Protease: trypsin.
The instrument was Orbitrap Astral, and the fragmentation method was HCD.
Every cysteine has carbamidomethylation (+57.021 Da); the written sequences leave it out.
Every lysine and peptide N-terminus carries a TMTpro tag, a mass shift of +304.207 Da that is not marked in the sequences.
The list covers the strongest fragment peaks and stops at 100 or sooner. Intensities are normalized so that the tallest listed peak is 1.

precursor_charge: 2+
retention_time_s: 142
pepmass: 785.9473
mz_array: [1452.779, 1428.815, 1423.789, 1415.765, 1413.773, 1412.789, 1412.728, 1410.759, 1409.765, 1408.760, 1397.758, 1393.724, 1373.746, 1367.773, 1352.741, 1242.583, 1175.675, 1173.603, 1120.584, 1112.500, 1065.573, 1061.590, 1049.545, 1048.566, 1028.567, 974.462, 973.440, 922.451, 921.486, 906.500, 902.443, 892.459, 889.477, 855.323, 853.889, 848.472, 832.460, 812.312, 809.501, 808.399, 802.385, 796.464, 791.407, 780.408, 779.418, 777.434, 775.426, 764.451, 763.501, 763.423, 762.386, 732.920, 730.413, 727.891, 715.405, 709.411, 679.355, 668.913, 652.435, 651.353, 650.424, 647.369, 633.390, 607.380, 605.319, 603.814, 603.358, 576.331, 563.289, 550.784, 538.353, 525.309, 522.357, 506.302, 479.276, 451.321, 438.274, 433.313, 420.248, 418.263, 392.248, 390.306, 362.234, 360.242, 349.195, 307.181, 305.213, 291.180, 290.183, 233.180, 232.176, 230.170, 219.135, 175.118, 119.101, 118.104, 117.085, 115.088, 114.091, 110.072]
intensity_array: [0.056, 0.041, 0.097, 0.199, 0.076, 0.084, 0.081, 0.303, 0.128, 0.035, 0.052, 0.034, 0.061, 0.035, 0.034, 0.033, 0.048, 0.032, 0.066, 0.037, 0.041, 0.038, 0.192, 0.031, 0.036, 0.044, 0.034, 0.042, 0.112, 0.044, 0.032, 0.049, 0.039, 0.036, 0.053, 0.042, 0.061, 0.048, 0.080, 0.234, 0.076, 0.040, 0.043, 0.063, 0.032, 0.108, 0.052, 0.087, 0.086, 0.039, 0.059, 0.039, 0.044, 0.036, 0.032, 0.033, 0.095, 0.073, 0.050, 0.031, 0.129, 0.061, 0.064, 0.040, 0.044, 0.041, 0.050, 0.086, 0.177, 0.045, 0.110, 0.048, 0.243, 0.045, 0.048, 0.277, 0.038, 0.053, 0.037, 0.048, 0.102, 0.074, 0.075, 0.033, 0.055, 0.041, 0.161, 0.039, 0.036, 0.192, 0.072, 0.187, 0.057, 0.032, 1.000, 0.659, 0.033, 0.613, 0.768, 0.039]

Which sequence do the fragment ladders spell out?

Precursor record: m/z 785.9473 | charge 2+ | neutral mass 1569.880 Da.

Starting from water plus a proton (19.018), the y series reads from the C-terminus:
y1 451.321: +432.303 = K(+304.21)
y2 522.357: +71.036 = A
y3 650.424: +128.067 = Q
y4 763.501: +113.077 = L/I
Whole peptide (MH+) minus the last y ion: 807.39 = unidentified residues

Starting from a proton (1.007), the b series reads from the N-terminus:
b1 392.248: +391.241 = S with the terminal +304.21
b2 479.276: +87.028 = S
b4 679.355: +200.079 = a mass that would fit A + E
b5 808.399: +129.044 = E
b6 921.486: +113.087 = L/I
b7 1049.545: +128.059 = Q
b8 1120.584: +71.039 = A
Delta (MH+ - H2O - last b): 432.29 = K(+304.21)

From these steps alone: SS(200.079 Da)ELQAK. Any L could be I.

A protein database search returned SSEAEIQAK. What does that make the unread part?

200.079 Da is EA, whose residues add up to 200.080.
Peptide mass: 1569.886 Da (calculated).

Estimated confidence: high
Fragment matches:
m/z 305.213: cleaved tag
m/z 392.248: b1
m/z 433.313: y1-H2O
m/z 451.321: y1
m/z 479.276: b2
m/z 522.357: y2
m/z 633.390: y3-NH3
m/z 650.424: y3
m/z 679.355: b4
m/z 763.501: y4
m/z 777.434: parent-NH3^2+
m/z 780.408: a5
m/z 808.399: b5
m/z 921.486: b6
m/z 1049.545: b7
m/z 1120.584: b8